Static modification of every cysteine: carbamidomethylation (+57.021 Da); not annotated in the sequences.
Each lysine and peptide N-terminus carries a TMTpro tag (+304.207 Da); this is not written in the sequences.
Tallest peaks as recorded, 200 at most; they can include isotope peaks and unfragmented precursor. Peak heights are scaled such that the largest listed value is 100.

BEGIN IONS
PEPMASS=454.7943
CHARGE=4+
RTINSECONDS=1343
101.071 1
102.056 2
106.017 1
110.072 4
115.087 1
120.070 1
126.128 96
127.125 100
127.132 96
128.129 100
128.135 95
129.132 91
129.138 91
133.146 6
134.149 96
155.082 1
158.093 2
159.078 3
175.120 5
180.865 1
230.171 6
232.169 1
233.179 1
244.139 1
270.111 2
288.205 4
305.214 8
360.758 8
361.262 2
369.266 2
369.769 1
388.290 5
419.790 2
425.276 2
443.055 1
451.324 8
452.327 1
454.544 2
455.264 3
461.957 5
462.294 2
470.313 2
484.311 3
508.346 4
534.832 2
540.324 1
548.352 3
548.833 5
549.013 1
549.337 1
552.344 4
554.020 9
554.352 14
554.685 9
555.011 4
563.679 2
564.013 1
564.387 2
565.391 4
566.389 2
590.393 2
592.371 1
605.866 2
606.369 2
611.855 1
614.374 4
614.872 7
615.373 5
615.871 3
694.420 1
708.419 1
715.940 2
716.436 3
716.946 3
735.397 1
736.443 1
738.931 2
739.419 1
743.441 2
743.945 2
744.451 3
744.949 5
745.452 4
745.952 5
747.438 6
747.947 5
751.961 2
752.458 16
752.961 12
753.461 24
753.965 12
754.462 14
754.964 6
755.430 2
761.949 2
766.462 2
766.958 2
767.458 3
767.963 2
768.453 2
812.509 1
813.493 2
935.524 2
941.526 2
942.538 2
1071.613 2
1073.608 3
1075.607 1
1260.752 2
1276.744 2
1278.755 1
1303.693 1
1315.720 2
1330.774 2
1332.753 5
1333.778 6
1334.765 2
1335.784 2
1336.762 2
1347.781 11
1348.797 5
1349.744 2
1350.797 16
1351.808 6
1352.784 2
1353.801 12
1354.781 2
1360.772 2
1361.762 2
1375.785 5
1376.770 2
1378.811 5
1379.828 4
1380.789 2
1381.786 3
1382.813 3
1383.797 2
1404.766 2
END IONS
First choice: KTEELRK (90%)
Modified residues: only the fixed ones; Elemental formula: C62[13C]21H145N15[15N]6O22; Calculated monoisotopic mass: 1815.1400 Da; Error: +4.5 ppm; Intensity explained: 66%; Bond coverage: 5 of 6; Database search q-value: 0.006; Order not fixed by the main ion series: L5-R6
Annotated peaks: 102.056: E immonium; 126.128: reporter ion; 127.125: reporter ion; 127.132: reporter ion; 128.129: reporter ion; 128.135: reporter ion; 129.132: reporter ion; 129.138: reporter ion; 133.146: reporter ion; 134.149: reporter ion; 305.214: intact tag; 360.758: y3++; 361.262: y3++ isotope; 369.266: b1++; 369.769: b1++ isotope; 419.790: b2++; 425.276: y4++; 451.324: y1+; 452.327: y1+ isotope; 484.311: b3++; 540.324: y6++; 548.833: b4++; 549.337: b4++ isotope; 590.393: y2-NH3+

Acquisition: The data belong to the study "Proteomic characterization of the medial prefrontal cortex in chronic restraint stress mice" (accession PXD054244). This one is from Mus musculus. Sample conditions: material: medial prefrontal cortex. The protein sample was treated with trypsin for digestion. MS used: Orbitrap Fusion Lumos.